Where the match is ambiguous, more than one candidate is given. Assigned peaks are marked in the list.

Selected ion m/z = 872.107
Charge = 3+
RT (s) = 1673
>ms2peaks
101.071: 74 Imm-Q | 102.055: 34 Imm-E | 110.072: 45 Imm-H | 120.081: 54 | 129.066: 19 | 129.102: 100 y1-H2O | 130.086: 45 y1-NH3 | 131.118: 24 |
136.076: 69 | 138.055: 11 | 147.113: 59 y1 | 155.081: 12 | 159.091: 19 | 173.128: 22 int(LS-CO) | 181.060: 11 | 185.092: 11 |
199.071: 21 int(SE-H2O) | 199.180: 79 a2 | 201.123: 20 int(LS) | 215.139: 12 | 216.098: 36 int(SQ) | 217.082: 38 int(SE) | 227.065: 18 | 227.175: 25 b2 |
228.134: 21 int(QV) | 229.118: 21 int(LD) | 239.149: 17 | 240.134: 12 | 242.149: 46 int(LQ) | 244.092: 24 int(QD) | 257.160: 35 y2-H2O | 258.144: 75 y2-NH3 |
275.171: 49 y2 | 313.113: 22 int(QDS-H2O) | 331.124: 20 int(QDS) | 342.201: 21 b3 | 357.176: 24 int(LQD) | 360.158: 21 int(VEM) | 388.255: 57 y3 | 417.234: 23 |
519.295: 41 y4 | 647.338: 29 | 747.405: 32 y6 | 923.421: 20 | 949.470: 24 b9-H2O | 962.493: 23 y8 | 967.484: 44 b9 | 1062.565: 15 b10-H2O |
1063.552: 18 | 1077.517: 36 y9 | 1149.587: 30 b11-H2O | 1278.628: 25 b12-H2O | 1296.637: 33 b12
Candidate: LLDLSHSNSLSELQDSQVEMIQK
Posterior probability: 99%
Next best: none found
Modified residues: none
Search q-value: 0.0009
From protein: Uncharacterized protein (A0A3Q2GVX6)
Location: 78-100
Organism: Equus caballus
Precursor neutral mass: 2613.299 Da
Residues whose order the peaks leave open: L4-S9, L10-E12, L13-Q14, S16-Q17, V18-E19

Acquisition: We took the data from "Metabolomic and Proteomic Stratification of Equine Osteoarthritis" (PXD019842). The sample derives from Equus caballus. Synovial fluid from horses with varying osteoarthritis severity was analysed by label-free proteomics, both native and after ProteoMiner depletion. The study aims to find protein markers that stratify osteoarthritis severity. Sample details: material: synovial fluid; extract: ProteoMiner depleted. Digestion protease: trypsin. The instrument used was Q Exactive.